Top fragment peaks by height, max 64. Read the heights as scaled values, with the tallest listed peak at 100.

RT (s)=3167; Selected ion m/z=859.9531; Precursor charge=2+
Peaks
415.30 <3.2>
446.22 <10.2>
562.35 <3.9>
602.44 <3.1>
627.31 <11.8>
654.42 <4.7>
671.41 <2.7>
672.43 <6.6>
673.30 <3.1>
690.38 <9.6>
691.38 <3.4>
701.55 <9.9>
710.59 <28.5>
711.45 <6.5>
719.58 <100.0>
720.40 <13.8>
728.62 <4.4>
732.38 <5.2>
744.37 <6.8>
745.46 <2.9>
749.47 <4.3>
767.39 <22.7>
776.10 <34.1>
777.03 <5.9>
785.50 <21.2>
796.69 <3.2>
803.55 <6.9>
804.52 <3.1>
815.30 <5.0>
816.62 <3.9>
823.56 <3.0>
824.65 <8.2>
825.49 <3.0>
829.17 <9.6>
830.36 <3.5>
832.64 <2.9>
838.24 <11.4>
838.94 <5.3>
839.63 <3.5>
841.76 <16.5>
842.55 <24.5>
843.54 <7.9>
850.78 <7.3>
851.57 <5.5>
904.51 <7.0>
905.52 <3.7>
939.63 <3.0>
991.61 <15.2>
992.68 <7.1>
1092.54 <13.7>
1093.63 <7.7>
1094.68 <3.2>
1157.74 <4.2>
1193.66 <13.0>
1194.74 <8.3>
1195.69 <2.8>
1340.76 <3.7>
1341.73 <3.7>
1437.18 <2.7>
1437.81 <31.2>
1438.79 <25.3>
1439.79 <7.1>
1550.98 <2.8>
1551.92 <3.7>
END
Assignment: APLPFTTSTLQQEASK - near certain
Modifications: none
Error: +1.7 ppm
Share of listed intensity explained: 61%
Bonds covered: 11 of 15
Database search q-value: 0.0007
Order not fixed by the main ion series: Q12-K16
Explained peaks:
- y5, 562.35
- b6, 627.31
- y6-H2O, 672.43
- y6, 690.38
- y6 M+1, 691.38
- b7-H2O or y13-H2O^2+, 710.59
- y13^2+, 719.58
- b7, 728.62
- y14^2+, 776.10
- y7-H2O, 785.50
- y7, 803.55
- y7 M+1, 804.52
- y15^2+, 824.65
- y8, 904.51
- y8 M+1, 905.52
- y9, 991.61
- y9 M+1, 992.68
- y10, 1092.54
- y10 M+1, 1093.63
- b11, 1157.74
- y11, 1193.66
- y11 M+1, 1194.74
- y12, 1340.76
- y12 M+1, 1341.73
- y13, 1437.81
- y13 M+1, 1438.79
- y14, 1550.98

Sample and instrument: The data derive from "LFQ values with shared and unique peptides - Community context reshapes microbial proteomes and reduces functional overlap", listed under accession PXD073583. Recorded for this sample: medium: YCFA medium. Cleavage enzyme: trypsin. Fragmentation | CID. Fragment tolerance: 0.5 m/z.